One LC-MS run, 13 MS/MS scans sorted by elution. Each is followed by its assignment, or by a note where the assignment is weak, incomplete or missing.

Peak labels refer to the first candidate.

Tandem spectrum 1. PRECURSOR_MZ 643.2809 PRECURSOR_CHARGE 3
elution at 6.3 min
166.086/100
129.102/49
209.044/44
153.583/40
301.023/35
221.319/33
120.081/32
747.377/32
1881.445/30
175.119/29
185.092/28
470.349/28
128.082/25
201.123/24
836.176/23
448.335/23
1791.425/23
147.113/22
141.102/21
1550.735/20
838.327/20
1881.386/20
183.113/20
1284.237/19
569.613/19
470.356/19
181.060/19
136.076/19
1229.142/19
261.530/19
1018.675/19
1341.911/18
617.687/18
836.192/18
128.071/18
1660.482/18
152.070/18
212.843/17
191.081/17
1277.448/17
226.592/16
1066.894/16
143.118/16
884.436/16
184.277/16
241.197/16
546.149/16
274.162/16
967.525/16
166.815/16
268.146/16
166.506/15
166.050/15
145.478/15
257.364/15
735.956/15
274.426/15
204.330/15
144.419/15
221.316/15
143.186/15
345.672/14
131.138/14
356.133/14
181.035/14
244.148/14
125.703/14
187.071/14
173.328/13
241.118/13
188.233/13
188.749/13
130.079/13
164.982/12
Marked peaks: none
Ranked matches: unidentified
Observed mass: 1926.821 Da

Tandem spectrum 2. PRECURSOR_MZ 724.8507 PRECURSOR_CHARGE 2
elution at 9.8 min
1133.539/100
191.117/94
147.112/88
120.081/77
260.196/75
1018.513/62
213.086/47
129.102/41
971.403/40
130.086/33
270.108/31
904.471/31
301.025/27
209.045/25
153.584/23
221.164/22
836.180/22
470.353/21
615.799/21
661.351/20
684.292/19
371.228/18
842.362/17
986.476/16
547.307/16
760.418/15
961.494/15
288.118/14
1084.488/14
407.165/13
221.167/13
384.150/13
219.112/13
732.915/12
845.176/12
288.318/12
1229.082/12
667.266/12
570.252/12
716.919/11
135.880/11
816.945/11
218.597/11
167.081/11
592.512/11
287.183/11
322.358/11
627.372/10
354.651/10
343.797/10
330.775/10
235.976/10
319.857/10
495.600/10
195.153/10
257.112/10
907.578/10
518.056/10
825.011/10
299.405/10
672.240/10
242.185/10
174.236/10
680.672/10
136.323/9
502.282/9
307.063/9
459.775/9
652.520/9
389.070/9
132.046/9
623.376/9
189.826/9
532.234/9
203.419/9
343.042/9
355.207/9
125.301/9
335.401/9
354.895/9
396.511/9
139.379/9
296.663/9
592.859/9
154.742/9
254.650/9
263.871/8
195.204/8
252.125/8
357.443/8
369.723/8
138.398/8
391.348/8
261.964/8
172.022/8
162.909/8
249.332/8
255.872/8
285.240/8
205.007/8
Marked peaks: none
Ranked matches: no reliable match
Observed mass: 1447.687 Da

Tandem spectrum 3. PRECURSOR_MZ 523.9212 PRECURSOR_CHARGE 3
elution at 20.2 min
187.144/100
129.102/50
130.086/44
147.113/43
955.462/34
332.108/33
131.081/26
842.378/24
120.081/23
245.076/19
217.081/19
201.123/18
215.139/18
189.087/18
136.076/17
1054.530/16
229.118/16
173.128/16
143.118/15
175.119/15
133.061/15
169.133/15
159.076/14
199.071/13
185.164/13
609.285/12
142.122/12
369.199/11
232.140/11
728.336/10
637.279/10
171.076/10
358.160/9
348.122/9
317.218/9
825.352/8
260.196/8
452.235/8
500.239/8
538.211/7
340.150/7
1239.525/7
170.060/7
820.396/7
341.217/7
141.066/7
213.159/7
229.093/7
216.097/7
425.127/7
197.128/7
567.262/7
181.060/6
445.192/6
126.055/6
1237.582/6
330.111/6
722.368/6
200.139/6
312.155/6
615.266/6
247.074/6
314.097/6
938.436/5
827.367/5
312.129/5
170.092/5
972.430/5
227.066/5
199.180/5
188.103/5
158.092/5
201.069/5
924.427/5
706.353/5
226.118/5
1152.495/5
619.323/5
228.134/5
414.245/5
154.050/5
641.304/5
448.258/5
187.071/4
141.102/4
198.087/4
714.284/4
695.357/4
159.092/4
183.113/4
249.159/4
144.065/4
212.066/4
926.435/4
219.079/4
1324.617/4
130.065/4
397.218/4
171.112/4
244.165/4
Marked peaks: none
Ranked matches: unassigned
Observed mass: 1568.742 Da

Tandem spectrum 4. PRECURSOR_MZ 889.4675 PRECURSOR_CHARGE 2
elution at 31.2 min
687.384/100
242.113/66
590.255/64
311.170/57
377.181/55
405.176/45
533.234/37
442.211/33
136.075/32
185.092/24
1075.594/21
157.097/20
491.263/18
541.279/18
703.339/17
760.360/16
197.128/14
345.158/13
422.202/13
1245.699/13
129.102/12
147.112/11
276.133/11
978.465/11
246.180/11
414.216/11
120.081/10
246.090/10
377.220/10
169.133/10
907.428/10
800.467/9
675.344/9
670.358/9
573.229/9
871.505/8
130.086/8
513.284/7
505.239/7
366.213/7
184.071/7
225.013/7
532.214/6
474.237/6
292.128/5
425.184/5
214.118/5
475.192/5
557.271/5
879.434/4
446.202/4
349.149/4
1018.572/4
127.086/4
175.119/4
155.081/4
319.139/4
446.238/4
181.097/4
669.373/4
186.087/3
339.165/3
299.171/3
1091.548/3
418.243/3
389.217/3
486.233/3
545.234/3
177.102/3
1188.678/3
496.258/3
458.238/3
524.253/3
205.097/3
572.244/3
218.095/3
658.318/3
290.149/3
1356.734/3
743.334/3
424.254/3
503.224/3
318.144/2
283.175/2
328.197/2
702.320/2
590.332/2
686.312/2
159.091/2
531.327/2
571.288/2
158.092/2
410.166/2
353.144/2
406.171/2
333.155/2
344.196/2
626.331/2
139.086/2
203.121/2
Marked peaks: none
Ranked matches: unidentified
Observed mass: 1776.920 Da

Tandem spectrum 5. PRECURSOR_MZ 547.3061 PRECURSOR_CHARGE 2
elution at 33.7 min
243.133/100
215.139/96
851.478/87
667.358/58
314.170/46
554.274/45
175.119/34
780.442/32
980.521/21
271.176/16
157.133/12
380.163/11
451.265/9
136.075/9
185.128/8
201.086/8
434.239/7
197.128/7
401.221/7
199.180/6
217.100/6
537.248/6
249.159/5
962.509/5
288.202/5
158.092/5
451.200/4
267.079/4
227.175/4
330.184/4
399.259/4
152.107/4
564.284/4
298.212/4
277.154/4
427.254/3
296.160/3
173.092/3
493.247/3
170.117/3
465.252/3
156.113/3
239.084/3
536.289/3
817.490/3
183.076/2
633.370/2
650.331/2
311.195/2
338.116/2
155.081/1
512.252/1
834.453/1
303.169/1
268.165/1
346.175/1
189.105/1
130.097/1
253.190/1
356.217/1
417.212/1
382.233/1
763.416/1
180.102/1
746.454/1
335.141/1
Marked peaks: none
Ranked matches: no peptide assigned
Observed mass: 1092.598 Da

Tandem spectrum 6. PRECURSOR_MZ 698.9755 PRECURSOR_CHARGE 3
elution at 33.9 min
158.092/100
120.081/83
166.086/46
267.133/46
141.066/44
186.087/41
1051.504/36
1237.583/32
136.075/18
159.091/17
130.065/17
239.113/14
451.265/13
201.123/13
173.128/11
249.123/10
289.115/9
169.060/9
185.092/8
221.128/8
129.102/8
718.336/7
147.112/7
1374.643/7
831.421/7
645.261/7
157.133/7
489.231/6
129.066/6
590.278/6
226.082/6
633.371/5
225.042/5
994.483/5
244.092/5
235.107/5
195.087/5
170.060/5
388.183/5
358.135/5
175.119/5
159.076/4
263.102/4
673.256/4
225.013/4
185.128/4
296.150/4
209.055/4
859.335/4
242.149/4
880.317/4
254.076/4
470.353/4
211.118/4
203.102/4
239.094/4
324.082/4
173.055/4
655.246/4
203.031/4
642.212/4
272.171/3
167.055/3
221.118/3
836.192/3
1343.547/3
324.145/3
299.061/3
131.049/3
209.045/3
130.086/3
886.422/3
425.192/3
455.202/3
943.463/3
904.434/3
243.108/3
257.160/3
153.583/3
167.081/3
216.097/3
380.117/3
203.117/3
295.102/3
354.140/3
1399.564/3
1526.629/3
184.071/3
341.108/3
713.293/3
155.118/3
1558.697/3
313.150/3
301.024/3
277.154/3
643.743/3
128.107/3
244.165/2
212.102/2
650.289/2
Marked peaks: none
Ranked matches: none found
Observed mass: 2093.905 Da

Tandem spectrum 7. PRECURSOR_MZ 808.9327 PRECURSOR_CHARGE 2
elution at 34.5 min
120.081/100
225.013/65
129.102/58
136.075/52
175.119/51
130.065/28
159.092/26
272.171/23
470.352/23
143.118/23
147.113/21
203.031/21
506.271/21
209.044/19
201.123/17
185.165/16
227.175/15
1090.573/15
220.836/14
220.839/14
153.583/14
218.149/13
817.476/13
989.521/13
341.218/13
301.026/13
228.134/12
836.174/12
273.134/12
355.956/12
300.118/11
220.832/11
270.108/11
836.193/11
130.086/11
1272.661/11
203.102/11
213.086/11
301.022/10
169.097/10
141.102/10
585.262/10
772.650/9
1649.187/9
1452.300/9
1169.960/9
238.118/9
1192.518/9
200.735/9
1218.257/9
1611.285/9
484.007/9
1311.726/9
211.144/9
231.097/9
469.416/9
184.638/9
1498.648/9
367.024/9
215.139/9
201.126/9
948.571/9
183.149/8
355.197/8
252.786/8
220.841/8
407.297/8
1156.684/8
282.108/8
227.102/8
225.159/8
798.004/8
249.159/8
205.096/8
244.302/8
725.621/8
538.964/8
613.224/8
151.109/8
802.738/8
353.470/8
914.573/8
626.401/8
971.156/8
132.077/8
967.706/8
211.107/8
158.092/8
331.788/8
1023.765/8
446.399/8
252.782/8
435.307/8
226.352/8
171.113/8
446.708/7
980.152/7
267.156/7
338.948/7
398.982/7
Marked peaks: 158.09 y1-NH3; 159.09 immonium W; 175.12 y1; 227.18 b2; 341.22 b3; 817.48 y7; 989.52 y9; 1090.57 y10
Ranked matches:
1. ILNWTGDISDILTR, 90%
Modified residues: none | Calculated mass: 1615.8570 Da | Explained intensity: 11% | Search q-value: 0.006 | Observed mass: 1615.851 Da

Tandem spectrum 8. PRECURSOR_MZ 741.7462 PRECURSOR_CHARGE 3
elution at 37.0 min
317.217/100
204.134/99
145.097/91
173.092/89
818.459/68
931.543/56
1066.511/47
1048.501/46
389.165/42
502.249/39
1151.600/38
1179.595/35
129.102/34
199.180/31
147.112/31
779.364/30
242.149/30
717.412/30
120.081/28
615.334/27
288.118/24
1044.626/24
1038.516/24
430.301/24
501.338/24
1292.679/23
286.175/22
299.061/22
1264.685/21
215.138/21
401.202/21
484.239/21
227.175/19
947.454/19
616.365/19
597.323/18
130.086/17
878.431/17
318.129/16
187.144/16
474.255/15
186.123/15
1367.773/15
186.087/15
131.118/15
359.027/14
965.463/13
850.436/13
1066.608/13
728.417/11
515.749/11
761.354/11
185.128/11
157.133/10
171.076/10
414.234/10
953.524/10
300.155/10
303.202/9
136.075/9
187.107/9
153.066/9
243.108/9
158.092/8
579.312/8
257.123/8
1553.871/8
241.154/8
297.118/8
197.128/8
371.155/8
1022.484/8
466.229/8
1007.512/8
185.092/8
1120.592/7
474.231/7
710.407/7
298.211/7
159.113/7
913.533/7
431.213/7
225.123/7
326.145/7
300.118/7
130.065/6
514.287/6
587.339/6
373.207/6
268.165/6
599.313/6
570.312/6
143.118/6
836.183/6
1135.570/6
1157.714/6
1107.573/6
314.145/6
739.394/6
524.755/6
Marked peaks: none
Ranked matches: unassigned
Observed mass: 2222.217 Da

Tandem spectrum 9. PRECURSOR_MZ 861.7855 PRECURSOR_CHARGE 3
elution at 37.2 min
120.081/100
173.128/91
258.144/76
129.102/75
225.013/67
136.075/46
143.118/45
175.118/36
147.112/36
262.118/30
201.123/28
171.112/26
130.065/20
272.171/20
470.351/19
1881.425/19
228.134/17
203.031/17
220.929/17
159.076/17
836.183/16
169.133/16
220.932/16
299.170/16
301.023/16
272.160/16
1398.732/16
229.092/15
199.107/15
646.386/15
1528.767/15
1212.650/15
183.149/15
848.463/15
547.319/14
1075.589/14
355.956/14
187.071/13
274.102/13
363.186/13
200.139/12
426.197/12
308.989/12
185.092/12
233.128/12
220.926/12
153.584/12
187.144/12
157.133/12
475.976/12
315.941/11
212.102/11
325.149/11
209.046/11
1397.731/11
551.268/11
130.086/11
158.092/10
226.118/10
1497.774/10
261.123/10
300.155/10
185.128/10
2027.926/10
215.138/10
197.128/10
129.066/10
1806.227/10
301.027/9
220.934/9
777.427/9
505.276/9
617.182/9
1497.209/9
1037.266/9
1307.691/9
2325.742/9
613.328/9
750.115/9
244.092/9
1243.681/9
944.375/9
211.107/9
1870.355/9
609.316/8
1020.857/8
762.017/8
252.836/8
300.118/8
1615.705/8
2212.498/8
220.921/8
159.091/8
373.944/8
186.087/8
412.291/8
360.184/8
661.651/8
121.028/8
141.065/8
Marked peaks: none
Ranked matches: no peptide assigned
Observed mass: 2582.335 Da

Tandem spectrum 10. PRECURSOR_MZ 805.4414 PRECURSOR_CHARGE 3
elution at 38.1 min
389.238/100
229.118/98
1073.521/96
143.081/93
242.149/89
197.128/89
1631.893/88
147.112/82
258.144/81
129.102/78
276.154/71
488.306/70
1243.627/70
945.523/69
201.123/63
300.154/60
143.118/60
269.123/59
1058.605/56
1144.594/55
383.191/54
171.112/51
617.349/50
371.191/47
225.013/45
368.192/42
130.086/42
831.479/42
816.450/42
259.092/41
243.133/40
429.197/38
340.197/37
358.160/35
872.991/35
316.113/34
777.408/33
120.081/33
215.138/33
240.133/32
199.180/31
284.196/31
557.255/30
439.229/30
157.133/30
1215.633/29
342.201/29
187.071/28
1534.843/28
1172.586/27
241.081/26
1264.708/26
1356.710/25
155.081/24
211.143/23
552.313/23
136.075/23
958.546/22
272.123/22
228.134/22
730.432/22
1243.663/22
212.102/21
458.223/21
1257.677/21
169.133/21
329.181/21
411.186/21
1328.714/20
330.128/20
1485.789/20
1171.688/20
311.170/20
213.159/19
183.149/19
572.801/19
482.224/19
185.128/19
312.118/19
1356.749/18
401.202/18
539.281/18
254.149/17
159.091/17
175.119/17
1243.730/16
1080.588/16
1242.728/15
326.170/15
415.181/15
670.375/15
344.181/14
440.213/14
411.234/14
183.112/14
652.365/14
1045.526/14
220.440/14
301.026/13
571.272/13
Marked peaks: none
Ranked matches: no peptide assigned
Observed mass: 2413.302 Da

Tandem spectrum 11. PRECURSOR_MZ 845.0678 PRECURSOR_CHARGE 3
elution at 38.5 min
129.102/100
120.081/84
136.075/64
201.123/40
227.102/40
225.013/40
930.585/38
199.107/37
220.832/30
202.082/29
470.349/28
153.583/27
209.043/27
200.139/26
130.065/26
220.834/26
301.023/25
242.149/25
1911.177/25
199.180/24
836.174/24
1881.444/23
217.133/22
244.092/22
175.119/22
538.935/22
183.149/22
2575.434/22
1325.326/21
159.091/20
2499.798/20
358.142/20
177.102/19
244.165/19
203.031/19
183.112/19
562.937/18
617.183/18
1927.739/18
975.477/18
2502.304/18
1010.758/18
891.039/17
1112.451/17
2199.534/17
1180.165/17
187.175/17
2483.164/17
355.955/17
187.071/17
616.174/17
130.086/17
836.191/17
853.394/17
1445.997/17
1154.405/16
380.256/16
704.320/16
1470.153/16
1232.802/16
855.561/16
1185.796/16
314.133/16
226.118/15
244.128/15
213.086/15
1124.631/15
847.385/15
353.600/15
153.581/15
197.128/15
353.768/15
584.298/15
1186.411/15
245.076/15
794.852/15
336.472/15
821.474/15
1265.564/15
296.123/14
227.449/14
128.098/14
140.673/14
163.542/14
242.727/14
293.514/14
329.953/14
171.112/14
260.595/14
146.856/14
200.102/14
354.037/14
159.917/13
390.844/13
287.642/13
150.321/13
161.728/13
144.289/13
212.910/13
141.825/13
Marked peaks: none
Ranked matches: not identified
Observed mass: 2532.182 Da

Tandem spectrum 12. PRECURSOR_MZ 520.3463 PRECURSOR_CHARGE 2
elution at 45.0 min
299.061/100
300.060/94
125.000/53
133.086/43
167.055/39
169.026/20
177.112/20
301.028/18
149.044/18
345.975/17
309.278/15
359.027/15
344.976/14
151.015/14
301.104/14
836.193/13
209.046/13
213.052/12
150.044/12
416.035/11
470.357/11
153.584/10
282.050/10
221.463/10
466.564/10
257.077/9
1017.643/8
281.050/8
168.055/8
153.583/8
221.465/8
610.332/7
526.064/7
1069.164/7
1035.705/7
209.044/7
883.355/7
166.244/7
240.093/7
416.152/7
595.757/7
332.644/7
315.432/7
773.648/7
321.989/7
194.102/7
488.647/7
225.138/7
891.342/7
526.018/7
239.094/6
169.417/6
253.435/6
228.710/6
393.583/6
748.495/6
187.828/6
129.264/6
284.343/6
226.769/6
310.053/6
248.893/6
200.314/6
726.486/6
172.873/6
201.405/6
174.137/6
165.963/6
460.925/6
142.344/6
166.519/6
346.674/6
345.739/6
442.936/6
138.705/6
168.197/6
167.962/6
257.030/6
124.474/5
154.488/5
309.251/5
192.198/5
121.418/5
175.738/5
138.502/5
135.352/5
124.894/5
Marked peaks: none
Ranked matches: unidentified
Observed mass: 1038.678 Da

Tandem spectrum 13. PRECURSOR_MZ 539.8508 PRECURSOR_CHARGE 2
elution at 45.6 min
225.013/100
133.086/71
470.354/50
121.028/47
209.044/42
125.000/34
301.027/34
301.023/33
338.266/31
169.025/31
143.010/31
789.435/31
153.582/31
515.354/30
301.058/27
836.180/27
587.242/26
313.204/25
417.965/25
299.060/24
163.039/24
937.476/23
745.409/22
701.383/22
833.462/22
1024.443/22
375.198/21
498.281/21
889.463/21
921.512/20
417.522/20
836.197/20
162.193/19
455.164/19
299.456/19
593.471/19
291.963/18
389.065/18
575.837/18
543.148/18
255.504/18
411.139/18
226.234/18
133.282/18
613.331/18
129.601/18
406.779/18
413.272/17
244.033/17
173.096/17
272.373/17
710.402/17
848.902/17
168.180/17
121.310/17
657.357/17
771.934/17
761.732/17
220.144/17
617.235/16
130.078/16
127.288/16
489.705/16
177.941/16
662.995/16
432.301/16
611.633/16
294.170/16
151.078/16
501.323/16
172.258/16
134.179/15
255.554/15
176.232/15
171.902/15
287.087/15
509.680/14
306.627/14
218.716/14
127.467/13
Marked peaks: none
Ranked matches: no reliable match
Observed mass: 1077.687 Da

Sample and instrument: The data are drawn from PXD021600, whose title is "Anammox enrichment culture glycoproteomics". The study covers Candidatus Kuenenia stuttgartensis and Candidatus Brocadia sapporoensis. Sample details: material: enrichment culture biomass. Enzyme: trypsin. The instrument was Q Exactive, and the fragmentation method was HCD.